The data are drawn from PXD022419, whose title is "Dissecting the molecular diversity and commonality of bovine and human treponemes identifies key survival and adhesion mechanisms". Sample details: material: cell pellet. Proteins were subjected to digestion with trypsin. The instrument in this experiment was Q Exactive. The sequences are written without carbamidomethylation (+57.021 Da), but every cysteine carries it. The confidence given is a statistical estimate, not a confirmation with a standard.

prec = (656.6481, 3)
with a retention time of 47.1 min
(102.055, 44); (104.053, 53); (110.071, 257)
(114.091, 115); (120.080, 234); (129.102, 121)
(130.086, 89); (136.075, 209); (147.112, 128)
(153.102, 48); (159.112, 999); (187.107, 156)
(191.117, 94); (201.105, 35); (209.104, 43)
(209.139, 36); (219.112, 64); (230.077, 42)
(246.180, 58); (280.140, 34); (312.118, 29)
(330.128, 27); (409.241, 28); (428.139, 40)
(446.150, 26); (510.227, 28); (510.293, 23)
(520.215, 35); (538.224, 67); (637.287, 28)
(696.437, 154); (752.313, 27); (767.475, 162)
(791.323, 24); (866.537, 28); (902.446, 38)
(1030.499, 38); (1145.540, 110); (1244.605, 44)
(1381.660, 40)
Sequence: SVEEAAHVDGAGSFTTYVK (confident, 99%)
Modifications: none
Calculated monoisotopic mass: 1966.9272 Da
Order taken from the database: S1-V2, E3-A6, G10-A11, G12-T15
Assignments:
- immonium E, 102.055
- immonium H, 110.071
- immonium F, 120.080
- y1-H2O, 129.102
- y1-NH3, 130.086
- immonium Y, 136.075
- y1, 147.112
- a2, 159.112
- b2, 187.107
- int. AH, 209.104
- y2, 246.180
- int. AAH, 280.140
- int. EEA-H2O, 312.118
- int. EEA, 330.128
- y3, 409.241
- y4, 510.293
- y8, 902.446
- y10, 1030.499
- y11, 1145.540
- y12, 1244.605
- y13, 1381.660
Probable second peptide in the scan: NDDTVAPIITPR (2+), giving b2 230.077, b4 446.150, y6 696.437, y7 767.475, y8 866.537